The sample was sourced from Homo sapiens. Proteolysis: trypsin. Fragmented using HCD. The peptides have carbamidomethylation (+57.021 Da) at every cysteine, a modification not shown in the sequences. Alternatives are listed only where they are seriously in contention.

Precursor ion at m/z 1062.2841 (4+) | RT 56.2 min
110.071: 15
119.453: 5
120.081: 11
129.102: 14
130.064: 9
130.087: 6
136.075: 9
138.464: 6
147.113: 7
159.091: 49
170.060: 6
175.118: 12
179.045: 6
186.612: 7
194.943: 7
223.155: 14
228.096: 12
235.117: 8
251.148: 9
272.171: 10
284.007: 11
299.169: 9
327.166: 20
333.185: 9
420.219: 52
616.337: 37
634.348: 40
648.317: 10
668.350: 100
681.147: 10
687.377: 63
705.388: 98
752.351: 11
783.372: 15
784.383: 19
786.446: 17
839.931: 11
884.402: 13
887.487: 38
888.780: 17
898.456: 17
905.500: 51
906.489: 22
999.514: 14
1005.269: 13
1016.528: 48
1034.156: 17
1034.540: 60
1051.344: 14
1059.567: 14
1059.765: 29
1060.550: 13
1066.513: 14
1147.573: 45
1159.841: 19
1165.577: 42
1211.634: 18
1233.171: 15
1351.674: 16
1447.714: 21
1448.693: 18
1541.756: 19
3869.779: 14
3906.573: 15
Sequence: GTSVQSIELVLPPHANHHGNTFGGQIMAWMETVATISASR selected as M+1
ID confidence: 60%
Measured neutral mass: 4245.107 Da (M+1 peak)
Fragment ions:
y1	175.118
y3	333.185
y4	420.219
y6	634.348
y7	705.388
y9	905.500
y10	1034.540
y11	1165.577
y12	1351.674
b28^2+	1447.714
y6-18	616.337
y7-18	687.377
y8-18	786.446
y9-18	887.487
y10-18	1016.528
y11-18	1147.573
b3-18	228.096
b4-18	327.166
b8-18	784.383
b9-17	898.456
int(PH)	235.117
int(GQI)	299.169
imm H	110.071
imm F	120.081
imm W	159.091